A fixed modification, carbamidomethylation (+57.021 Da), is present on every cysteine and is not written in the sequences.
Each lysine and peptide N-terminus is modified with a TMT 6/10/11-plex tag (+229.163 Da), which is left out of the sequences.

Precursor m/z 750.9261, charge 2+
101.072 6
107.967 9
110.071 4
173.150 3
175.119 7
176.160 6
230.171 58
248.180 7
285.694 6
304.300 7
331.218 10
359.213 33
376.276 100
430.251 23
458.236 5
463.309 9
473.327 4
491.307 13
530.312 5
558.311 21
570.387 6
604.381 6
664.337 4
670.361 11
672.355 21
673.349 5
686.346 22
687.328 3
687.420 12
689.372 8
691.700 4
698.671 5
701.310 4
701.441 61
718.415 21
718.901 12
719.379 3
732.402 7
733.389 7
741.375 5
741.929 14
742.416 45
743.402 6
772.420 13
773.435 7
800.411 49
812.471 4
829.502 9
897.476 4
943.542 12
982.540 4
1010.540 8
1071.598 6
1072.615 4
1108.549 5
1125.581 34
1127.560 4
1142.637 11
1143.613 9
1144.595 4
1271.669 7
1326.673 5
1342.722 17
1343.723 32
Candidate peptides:
* EAQNQPIDK [firm, 99%]
Modified residues: only the fixed ones | Formula: C59[13C]8H111N15[15N]2O21 | Calculated monoisotopic mass: 1499.8350 Da | Matched intensity: 65% | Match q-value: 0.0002
Ions assigned:
101.072 → imm(Q)
230.171 → cleaved tag
331.218 → a1
359.213 → b1
376.276 → y1
430.251 → b2
491.307 → y2
530.312 → a3
558.311 → b3
604.381 → y3
672.355 → b4
701.441 → y4
741.929 → prec-H2O++
742.416 → prec-NH3++
772.420 → a5
800.411 → b5
812.471 → y5-NH3
829.502 → y5
897.476 → b6
943.542 → y6
1010.540 → b7
1071.598 → y7
1108.549 → b8-NH3
1125.581 → b8
1142.637 → y8

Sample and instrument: The biological source of the sample is Rattus norvegicus. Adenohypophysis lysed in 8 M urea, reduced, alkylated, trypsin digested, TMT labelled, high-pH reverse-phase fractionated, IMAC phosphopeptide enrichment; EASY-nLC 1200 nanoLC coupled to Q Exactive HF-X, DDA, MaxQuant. Sample conditions: material: adenohypophysis; multiplexed conditions: negative control and GnRH (gonadorelin) treated. Proteins were cut into peptides with trypsin. The experiment used HCD for fragmentation.